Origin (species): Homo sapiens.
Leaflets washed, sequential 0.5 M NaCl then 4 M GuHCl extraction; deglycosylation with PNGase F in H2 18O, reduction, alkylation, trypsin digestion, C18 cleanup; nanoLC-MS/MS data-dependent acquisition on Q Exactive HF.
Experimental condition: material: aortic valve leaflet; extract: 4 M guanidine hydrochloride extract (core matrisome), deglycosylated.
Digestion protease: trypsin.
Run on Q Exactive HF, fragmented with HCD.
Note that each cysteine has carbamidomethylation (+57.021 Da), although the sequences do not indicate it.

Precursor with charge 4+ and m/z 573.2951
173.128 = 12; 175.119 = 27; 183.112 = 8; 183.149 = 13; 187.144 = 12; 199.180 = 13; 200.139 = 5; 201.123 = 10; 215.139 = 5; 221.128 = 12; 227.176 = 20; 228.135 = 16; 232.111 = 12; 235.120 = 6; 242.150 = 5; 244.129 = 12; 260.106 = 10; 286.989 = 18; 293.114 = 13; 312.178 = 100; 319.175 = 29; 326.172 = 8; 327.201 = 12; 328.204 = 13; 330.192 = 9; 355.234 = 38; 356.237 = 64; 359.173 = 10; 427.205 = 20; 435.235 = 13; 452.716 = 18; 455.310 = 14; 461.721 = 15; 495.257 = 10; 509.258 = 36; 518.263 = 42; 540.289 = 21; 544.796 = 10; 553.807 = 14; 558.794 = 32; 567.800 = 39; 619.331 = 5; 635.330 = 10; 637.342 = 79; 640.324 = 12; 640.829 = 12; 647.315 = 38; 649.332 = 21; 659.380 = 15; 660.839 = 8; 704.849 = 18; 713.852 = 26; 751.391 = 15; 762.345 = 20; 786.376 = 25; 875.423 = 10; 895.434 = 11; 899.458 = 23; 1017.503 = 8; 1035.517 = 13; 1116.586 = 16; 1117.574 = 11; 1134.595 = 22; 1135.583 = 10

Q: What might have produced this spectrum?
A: EGAIHREELVYELNPLDHR, probability 0.99

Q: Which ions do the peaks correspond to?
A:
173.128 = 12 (unassigned); 175.119 = 27 (y1); 183.112 = 8 (unassigned); 183.149 = 13 (unassigned); 187.144 = 12 (unassigned); 199.180 = 13 (unassigned); 200.139 = 5 (internal LN-CO); 201.123 = 10 (unassigned); 215.139 = 5 (unassigned); 221.128 = 12 (unassigned); 227.176 = 20 (unassigned); 228.135 = 16 (internal LN); 232.111 = 12 (unassigned); 235.120 = 6 (unassigned); 242.150 = 5 (internal GAI); 244.129 = 12 (unassigned); 260.106 = 10 (unassigned); 286.989 = 18 (unassigned); 293.114 = 13 (internal YE); 312.178 = 100 (y2); 319.175 = 29 (y5^2); 326.172 = 8 (internal PLD); 327.201 = 12 (unassigned); 328.204 = 13 (unassigned); 330.192 = 9 (unassigned); 355.234 = 38 (unassigned); 356.237 = 64 (unassigned); 359.173 = 10 (unassigned); 427.205 = 20 (y3); 435.235 = 13 (unassigned); 452.716 = 18 (b8-H2O^2); 455.310 = 14 (unassigned); 461.721 = 15 (b8^2); 495.257 = 10 (unassigned); 509.258 = 36 (b9-H2O^2); 518.263 = 42 (b9^2); 540.289 = 21 (y4); 544.796 = 10 (unassigned); 553.807 = 14 (unassigned); 558.794 = 32 (b10-H2O^2); 567.800 = 39 (b10^2); 619.331 = 5 (y5-H2O); 635.330 = 10 (unassigned); 637.342 = 79 (y5); 640.324 = 12 (b11-H2O^2); 640.829 = 12 (b11-H2O^2 iso1); 647.315 = 38 (unassigned); 649.332 = 21 (b11^2); 659.380 = 15 (unassigned); 660.839 = 8 (unassigned); 704.849 = 18 (b12-H2O^2); 713.852 = 26 (b12^2); 751.391 = 15 (y6); 762.345 = 20 (unassigned); 786.376 = 25 (unassigned); 875.423 = 10 (unassigned); 895.434 = 11 (unassigned); 899.458 = 23 (unassigned); 1017.503 = 8 (b9-H2O); 1035.517 = 13 (b9); 1116.586 = 16 (b10-H2O); 1117.574 = 11 (b10-NH3); 1134.595 = 22 (b10); 1135.583 = 10 (unassigned)

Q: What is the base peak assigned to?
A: The peak at m/z 312.178 is y2: the last 2 residues (HR), charge 1+.

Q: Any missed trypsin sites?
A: 1 found, after R6.

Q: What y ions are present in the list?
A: y1, y2, y3, y4, y5 and y6.